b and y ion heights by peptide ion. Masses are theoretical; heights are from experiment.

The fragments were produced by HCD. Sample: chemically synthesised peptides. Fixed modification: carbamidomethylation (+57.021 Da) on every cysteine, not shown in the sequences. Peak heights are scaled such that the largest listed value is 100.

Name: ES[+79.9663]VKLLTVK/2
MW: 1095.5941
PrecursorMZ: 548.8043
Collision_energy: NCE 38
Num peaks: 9
147.113 100 y1
246.181 34 y2
347.229 33 y3
351.250 11 y6^2
400.784 1 y7^2
460.313 35 y4
573.397 57 y5
701.492 32 y6
800.560 2 y7

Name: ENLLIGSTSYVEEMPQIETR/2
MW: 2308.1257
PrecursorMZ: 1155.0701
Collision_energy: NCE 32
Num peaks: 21
175.119 6 y1
244.093 45 b2
276.167 19 y2
357.177 100 b3
405.209 19 y3
470.261 51 b4
518.293 7 y4
583.345 10 b5
640.366 4 b6
646.352 2 y5
743.405 86 y6
874.445 33 y7
1003.488 18 y8
1132.530 31 y9
1231.599 25 y10
1394.662 15 y11
1435.695 1 b13
1481.694 18 y12
1582.742 8 y13
1669.774 6 y14
1726.795 18 y15

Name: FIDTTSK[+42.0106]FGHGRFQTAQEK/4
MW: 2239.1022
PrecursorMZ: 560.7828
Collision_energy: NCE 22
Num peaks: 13
261.160 8 b2
376.187 2 b3
532.778 1 y9^2
554.950 5 y14^3
588.632 5 y15^3
589.293 1 b15^3
622.315 9 y16^3
629.818 1 y11^2
660.657 100 y17^3
698.352 6 y18^3
703.352 2 y12^2
831.921 1 y14^2
882.445 1 y15^2

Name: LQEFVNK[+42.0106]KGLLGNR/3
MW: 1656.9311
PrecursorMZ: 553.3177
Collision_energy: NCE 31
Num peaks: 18
175.119 2 y1
242.150 22 b2
346.183 11 y3
371.193 5 b3
379.238 3 y7^2
459.267 10 y4
464.290 6 y8^2
521.312 21 y9^2
570.846 22 y10^2
572.352 4 y5
629.373 35 y6
644.380 34 y11^2
708.902 100 y12^2
757.468 16 y7
772.931 16 y13^2
927.573 5 y8
1041.616 11 y9
1140.685 3 y10

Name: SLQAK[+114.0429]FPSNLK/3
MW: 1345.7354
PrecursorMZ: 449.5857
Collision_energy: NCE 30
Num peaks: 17
147.113 11 y1
201.123 20 b2
260.197 6 y2
279.666 20 y5^2
329.182 10 b3
374.240 8 y3
400.219 5 b4
461.272 17 y4
474.269 5 y7^2
487.259 3 b8^2
509.788 3 y8^2
544.280 8 b9^2
558.325 100 y5
642.357 5 b5
705.393 31 y6
947.531 2 y7
1018.568 1 y8

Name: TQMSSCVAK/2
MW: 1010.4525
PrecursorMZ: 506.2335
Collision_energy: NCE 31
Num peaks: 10
147.113 9 y1
218.150 10 y2
230.114 60 b2
317.218 4 y3
361.154 2 b3
477.249 5 y4
564.281 12 y5
651.313 44 y6
782.354 100 y7
910.412 1 y8

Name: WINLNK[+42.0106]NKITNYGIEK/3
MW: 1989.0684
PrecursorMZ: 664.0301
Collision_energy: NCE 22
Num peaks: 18
147.113 1 y1
276.155 2 y2
300.171 14 b2
412.711 3 y7^2
414.214 3 b3
527.298 13 b4
583.838 4 b9^2
609.324 3 y5
634.362 1 b10^2
675.375 3 y11^2
723.367 3 y6
732.396 11 y12^2
788.938 11 y13^2
824.415 18 y7
845.960 100 y14^2
902.502 13 y15^2
937.499 4 y8
1053.584 1 b8

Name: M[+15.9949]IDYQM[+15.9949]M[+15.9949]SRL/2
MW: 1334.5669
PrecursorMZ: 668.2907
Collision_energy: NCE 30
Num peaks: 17
132.102 3 y1
261.127 46 b2
288.203 10 y2
375.235 17 y3
376.154 50 b3
480.717 6 y7^2
522.270 17 y4
538.231 9 y8^2
539.217 7 b4
602.743 7 b9^2
667.276 6 b5
669.306 37 y5
797.364 40 y6
814.311 4 b6
960.428 43 y7
1075.455 100 y8
1188.539 7 y9